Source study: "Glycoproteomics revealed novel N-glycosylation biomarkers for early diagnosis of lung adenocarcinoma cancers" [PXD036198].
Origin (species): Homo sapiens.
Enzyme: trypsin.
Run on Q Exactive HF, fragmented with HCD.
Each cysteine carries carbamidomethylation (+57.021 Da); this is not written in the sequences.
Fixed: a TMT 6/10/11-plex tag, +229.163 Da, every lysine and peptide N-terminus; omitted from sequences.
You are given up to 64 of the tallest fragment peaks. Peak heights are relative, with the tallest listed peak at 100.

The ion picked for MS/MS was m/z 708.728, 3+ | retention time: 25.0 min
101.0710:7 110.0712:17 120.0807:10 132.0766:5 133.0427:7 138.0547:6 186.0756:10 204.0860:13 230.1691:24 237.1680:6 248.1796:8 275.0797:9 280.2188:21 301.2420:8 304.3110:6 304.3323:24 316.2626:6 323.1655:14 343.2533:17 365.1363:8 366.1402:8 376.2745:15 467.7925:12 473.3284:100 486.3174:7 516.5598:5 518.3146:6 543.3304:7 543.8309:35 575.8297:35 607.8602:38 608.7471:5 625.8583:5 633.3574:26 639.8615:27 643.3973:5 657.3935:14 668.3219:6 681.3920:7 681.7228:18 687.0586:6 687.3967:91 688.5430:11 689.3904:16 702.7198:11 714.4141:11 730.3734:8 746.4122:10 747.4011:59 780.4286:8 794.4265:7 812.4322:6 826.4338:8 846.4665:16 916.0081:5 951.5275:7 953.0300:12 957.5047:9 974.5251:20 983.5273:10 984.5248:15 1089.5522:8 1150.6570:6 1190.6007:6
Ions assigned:
m/z 376.2745: y1 +K
m/z 473.3284: y2 +P
m/z 237.1680: y2(2+)
m/z 633.3574: y3 +C
m/z 747.4011: y4 +N
m/z 846.4665: y5 +V
m/z 974.5251: y6 +Q
m/z 1089.5522: y7 +D
m/z 1190.6007: y8 +T
m/z 467.7925: b4(2+)
m/z 518.3146: b5(2+) +T
m/z 1150.6570: b6 +D
m/z 575.8297: b6(2+)
m/z 639.8615: b7(2+) +Q
m/z 689.3904: b8(2+) +V
m/z 746.4122: b9(2+) +N
m/z 826.4338: b10(2+) +C
m/z 730.3734: y4-NH3
m/z 957.5047: y6-NH3
m/z 687.3967: prec-CH4SO(3+)
m/z 702.7198: prec-H2O(3+)
m/z 275.0797: int NC
m/z 101.0710: imm(Q)
m/z 133.0427: imm(C(cam))
m/z 230.1691: cleaved tag
Top hit: KM[+15.9949]TVTDQVNCPK
Confidence: 99%
Modified residues: oxidation on M2
Theoretical neutral mass: 2123.1687 Da
Share of listed intensity explained: 56%
Backbone bonds with an ion: 8 of 11
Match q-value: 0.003
Protein's organism: Homo sapiens
Precursor neutral mass: 2123.162 Da